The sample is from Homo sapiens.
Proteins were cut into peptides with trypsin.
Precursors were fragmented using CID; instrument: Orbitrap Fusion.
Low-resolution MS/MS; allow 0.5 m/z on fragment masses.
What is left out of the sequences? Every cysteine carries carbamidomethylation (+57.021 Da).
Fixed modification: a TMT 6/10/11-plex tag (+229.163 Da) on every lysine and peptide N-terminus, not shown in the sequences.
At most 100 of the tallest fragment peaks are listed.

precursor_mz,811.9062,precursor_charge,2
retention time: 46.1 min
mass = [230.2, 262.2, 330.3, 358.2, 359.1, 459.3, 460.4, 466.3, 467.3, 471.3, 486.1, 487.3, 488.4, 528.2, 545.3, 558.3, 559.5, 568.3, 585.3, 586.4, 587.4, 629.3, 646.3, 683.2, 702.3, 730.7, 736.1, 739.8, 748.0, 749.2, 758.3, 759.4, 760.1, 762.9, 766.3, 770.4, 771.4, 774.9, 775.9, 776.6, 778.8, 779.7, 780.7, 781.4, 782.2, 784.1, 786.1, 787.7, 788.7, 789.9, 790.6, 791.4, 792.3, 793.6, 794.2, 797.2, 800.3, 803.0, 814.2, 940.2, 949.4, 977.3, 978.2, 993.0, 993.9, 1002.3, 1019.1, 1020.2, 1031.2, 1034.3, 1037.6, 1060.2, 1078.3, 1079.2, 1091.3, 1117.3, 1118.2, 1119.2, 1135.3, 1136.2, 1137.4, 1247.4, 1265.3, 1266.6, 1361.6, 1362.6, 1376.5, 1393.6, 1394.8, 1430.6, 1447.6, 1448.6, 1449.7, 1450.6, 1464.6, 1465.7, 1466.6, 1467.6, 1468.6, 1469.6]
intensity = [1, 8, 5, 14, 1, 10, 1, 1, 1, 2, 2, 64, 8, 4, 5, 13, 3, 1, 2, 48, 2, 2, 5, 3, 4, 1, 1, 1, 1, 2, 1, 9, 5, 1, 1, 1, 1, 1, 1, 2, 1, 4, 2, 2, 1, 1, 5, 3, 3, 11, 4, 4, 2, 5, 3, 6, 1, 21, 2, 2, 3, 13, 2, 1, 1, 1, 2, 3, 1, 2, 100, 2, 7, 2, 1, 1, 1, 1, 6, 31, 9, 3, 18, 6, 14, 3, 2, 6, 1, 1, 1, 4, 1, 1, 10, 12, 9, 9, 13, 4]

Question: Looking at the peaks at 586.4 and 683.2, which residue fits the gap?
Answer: Delta = 96.8; match: proline (P) (residue mass 97.1).

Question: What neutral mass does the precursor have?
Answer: A neutral mass of 1621.798 Da follows from (m/z − 1.00728) × 2.

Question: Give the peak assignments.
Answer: 262.2 -> y2, 545.3 -> y5, 646.3 -> y6, 940.2 -> y8, 1037.6 -> y9, 1136.2 -> y10, 1265.3 -> y11, 358.2 -> b1, 487.3 -> b2, 586.4 -> b3, 683.2 -> b4, 977.3 -> b6, 1361.6 -> b10, 1448.6 -> b11, 528.2 -> y5-NH3, 629.3 -> y6-NH3, 791.4 -> y7-H2O, 797.2 -> b5-NH3, 330.3 -> a1, 459.3 -> a2, 558.3 -> a3, 949.4 -> a6, 803.0 -> precursor-H2O++, 359.1 -> b1 13C, 488.4 -> b2 13C, 587.4 -> b3 13C, 978.2 -> b6 13C, 1362.6 -> b10 13C, 1449.7 -> b11 13C

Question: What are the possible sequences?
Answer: QEVPMYTGPESR
Assignment confidence: secure, 99%
Runners-up: n/a

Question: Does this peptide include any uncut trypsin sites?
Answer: Zero missed sites.

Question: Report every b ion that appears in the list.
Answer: b1, b2, b3, b4, b6, b10 and b11.

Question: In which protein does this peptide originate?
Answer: Constitutive coactivator of peroxisome proliferator-activated receptor gamma (FAM120B, Q96EK7), residues 459 to 470.